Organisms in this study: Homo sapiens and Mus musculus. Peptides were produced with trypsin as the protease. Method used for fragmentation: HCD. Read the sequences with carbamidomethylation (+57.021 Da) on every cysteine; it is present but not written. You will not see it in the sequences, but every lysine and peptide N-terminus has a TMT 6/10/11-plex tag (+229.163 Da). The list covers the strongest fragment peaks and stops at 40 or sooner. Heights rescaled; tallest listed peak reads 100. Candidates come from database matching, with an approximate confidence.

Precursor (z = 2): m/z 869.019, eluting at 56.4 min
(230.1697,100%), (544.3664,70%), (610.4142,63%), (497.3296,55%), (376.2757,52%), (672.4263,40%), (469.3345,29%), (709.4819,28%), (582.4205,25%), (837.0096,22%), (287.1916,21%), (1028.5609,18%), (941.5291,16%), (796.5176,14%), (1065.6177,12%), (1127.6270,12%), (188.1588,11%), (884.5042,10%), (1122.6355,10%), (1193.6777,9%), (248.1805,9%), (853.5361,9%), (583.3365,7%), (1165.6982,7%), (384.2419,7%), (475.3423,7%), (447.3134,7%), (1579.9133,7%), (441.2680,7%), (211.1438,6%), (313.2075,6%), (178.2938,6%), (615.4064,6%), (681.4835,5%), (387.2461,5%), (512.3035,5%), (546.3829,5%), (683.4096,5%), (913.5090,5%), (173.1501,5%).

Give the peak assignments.
- 211.14: PL internal
- 230.17: whole tag
- 287.19: b1+
- 376.28: y1+
- 384.24: b2+
- 447.31: y2+
- 469.33: a3+
- 497.33: b3+
- 544.37: y3+
- 582.42: a4+
- 610.41: b4+
- 615.41: y4+
- 672.43: y5+
- 681.48: a5+
- 709.48: b5+
- 796.52: b6+
- 853.54: b7+
- 884.50: y7+
- 941.53: y8+
- 1028.56: y9+
- 1065.62: b9+
- 1122.64: b10+
- 1127.63: y10+
- 1193.68: b11+

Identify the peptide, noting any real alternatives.
GPLIVSGPDGAPAK
Match confidence: 0.99
Runners-up: n/a

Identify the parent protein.
Sodium- and chloride-dependent creatine transporter 1 (Slc6a8, Q8VBW1, Mus musculus), residues 20 to 33.

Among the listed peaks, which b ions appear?
b1, b2, b3, b4, b5, b6, b7, b9, b10 and b11.

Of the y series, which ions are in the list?
y1, y2, y3, y4, y5, y7, y8, y9 and y10.

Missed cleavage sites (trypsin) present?
It has none.